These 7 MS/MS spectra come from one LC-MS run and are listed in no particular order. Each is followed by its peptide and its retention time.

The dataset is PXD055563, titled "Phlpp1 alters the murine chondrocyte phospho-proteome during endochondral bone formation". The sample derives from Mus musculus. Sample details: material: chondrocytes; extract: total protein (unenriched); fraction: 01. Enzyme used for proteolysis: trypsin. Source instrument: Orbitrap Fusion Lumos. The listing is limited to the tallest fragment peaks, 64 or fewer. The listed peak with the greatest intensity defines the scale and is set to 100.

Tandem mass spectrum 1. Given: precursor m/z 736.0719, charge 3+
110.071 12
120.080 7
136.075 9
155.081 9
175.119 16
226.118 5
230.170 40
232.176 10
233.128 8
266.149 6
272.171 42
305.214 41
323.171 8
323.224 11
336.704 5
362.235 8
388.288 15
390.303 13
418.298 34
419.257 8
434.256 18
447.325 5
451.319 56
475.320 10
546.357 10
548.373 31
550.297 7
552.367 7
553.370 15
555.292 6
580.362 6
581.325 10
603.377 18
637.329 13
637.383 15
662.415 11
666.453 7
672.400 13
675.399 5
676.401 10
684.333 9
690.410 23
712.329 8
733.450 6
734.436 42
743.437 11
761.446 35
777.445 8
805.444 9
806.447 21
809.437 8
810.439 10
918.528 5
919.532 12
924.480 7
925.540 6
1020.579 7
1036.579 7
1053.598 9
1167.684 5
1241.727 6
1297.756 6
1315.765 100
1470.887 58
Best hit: [TMTpro]-GLQSAPPAGPYEPGEK[TMTpro]
Certainty: confident, 99%
Fragment matches: 136.075: imm. Y, 226.118: internal PAG, 266.149: internal APP, 305.214: intact tag, 323.171: internal PPAG, 362.235: b1, 447.325: a2, 451.319: y1, 475.320: b2, 580.362: y2, 603.377: b3, 637.383: y3, 662.415: a4, 672.400: b4-H2O, 690.410: b4, 733.450: a5, 734.436: y4, 743.437: b5-H2O, 761.446: b5
Eluted at 68.7 min

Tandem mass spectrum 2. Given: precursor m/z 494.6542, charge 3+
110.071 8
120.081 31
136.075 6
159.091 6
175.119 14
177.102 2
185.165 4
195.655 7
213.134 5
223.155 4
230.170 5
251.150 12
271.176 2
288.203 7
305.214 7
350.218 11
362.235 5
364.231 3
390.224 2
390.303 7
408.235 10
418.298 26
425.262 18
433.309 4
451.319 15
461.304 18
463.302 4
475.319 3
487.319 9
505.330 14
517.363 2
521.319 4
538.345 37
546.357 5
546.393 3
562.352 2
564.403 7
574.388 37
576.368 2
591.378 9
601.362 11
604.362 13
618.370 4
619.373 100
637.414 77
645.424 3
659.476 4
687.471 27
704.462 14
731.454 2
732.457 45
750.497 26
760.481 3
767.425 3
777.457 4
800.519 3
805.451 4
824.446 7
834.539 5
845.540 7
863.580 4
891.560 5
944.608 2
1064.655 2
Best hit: [TMTpro]-ISNLIVLHLR
Certainty: confident, 99%
Fragment matches: 110.071: imm. H, 175.119: y1, 213.134: y3^2, 223.155: internal LH-CO, 251.150: internal LH, 271.176: y2-NH3, 288.203: y2, 305.214: intact tag, 350.218: internal VLH, 364.231: internal LHL, 390.303: a1, 408.235: y3-NH3, 418.298: b1, 425.262: y3, 463.302: internal IVLH, 487.319: b2-H2O, 505.330: b2, 521.319: y4-NH3, 538.345: y4, 591.378: a3, 601.362: b3-H2O, 619.373: b3, 637.414: y5, 704.462: a4, 732.457: b4, 750.497: y6, 845.540: b5, 863.580: y7, 944.608: b6, 1064.655: y9
Eluted at 102.1 min

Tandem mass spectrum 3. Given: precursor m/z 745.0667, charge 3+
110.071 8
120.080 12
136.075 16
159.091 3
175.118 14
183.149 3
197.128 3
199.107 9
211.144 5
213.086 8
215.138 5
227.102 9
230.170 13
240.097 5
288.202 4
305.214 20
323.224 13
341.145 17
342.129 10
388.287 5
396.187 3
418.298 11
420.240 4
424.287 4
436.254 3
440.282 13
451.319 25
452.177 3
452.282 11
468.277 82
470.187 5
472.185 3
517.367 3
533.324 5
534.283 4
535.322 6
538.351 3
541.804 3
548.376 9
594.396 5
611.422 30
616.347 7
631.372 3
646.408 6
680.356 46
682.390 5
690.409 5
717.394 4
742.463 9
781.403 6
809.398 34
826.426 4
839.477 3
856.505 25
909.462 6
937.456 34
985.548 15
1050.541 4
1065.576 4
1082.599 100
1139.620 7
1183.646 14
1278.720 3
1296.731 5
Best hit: [TMTpro]-YPDEQLTPENMPLILR
Certainty: confident, 99%
Fragment matches: 136.075: imm. Y, 175.118: y1, 183.149: internal PL-CO, 197.128: internal LT-H2O, 199.107: internal TP, 211.144: internal PL, 213.086: internal PD, 215.138: internal LT, 227.102: internal PE, 288.202: y2, 305.214: intact tag, 341.145: internal PEN, 342.129: internal PDE, 420.240: y7-NH3^2, 440.282: a1, 468.277: b1, 470.187: internal PDEQ, 472.185: internal PENM, 541.804: y9^2, 594.396: y5-NH3, 611.422: y5, 680.356: b3, 742.463: y6, 781.403: a4, 809.398: b4, 826.426: y14-NH3^2, 839.477: y7-NH3, 856.505: y7, 909.462: a5, 937.456: b5, 985.548: y8, 1050.541: b6, 1065.576: y9-NH3, 1082.599: y9, 1183.646: y10, 1278.720: y11-H2O, 1296.731: y11
Eluted at 107.5 min

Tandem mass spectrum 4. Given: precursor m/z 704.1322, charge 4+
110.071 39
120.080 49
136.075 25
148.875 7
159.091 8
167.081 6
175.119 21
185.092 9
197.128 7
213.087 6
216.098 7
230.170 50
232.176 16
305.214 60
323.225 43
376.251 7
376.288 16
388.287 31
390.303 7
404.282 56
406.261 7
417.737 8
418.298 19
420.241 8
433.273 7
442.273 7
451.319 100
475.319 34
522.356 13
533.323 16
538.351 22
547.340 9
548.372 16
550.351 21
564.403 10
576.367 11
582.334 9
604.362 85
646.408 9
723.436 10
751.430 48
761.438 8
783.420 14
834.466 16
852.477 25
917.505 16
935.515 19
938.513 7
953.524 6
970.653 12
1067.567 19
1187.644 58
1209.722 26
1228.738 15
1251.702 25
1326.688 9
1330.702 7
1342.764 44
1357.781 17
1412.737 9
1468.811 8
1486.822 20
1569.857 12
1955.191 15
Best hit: [TMTpro]-VAEFTTNLM[Oxidation]EEEEK[TMTpro]SK[TMTpro]
Certainty: confident, 99%
Fragment matches: 120.080: imm. F, 216.098: internal TN, 305.214: intact tag, 376.288: a1, 404.282: b1, 451.319: y1, 475.319: b2, 538.351: y2, 550.351: y4^2, 576.367: a3, 604.362: b3, 723.436: a4, 751.430: b4, 834.466: b5-H2O, 852.477: b5, 935.515: b6-H2O, 953.524: b6, 970.653: y3, 1067.567: b7, 1228.738: y5, 1357.781: y6, 1468.811: y7-H2O, 1486.822: y7, 1569.857: y8-CH4SO
Eluted at 87.1 min

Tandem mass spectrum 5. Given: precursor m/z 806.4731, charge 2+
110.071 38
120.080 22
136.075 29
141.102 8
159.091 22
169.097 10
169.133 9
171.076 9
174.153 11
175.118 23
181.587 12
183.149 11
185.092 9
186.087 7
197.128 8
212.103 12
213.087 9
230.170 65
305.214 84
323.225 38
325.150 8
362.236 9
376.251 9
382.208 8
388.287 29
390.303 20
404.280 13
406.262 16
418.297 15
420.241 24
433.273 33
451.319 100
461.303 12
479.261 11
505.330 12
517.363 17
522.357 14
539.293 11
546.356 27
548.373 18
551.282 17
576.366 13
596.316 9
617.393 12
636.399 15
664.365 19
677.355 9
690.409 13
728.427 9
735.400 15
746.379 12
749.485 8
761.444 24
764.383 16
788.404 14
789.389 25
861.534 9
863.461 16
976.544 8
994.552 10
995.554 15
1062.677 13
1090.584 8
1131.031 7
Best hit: [TMTpro]-DMLAQLNAK[TMTpro]
Certainty: confident, 99%
Fragment matches: 305.214: intact tag, 420.241: b1, 451.319: y1, 505.330: y2-NH3, 522.357: y2, 551.282: b2, 636.399: y3, 664.365: b3, 735.400: b4, 749.485: y4, 863.461: b5, 976.544: b6, 1090.584: b7
Eluted at 86.3 min

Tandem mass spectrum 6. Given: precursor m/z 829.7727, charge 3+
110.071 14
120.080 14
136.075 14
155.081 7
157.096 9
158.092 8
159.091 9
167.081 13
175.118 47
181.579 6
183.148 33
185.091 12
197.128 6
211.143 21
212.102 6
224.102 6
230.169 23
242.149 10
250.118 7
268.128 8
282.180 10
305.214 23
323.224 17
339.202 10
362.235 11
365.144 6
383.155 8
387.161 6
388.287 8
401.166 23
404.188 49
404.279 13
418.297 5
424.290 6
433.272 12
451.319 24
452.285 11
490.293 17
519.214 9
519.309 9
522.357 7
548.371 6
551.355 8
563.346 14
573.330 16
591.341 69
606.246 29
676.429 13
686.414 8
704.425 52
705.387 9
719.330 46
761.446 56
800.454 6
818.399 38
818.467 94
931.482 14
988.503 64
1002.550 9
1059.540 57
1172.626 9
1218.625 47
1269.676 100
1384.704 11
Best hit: [TMTpro]-GAGTLGGPSTDPLAGLVLSDNDR
Certainty: confident, 99%
Fragment matches: 155.081: internal GP, 157.096: internal PS-CO, 158.092: y1-NH3, 167.081: internal PS-H2O, 175.118: y1, 183.148: internal PL-CO, 185.091: internal PS, 211.143: internal PL, 212.102: internal GGP, 242.149: internal LAG, 282.180: internal PLA, 305.214: intact tag, 339.202: internal PLAG, 362.235: b1, 387.161: y3-NH3, 401.166: internal PSTD, 404.188: y3, 433.272: b2, 452.285: internal PLAGL, 490.293: b3, 519.214: y4, 551.355: internal PLAGLV, 563.346: a4, 573.330: b4-H2O, 591.341: b4, 606.246: y5, 676.429: a5, 686.414: b5-H2O, 704.425: b5, 719.330: y6, 761.446: b6, 800.454: b7-H2O, 818.399: y7, 818.467: b7, 931.482: y8, 988.503: y9, 1002.550: b9, 1059.540: y10, 1172.626: y11, 1218.625: b11, 1269.676: y12, 1384.704: y13
Eluted at 106.9 min

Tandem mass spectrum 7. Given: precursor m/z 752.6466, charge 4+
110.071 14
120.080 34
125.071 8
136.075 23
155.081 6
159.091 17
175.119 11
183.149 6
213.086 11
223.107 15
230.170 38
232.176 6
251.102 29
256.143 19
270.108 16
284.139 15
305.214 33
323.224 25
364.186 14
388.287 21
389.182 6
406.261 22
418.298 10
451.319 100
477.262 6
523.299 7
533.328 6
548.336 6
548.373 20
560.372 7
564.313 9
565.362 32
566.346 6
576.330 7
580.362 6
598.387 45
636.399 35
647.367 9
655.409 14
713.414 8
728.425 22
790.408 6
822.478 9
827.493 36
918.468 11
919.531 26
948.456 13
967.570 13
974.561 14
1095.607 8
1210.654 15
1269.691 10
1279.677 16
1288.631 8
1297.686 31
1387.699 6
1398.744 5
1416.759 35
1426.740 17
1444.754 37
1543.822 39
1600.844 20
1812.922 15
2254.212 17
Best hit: [TMTpro]-DK[TMTpro]DENSFVGPDFEPWANK[TMTpro]
Certainty: confident, 99%
Fragment matches: 120.080: imm. F, 155.081: internal GP, 159.091: imm. W, 213.086: internal PD, 256.143: internal PW-CO, 270.108: internal GPD, 284.139: internal PW, 305.214: intact tag, 451.319: y1, 548.336: y2-NH3, 565.362: y2, 636.399: y3, 822.478: y4, 919.531: y5, 967.570: b3, 1210.654: b5, 1269.691: a6, 1279.677: b6-H2O, 1297.686: b6, 1416.759: a7, 1426.740: b7-H2O, 1444.754: b7, 1543.822: b8, 1600.844: b9, 1812.922: b11
Further peaks fit a co-eluting peptide: [TMTpro]-MGAPEAGM[Oxidation]AEYLFDK[TMTpro], 3+, precursor 752.05. Ions: 564.313: b3, 566.346: y2, 713.414: y3, 790.408: b5, 918.468: b7
Eluted at 96.2 min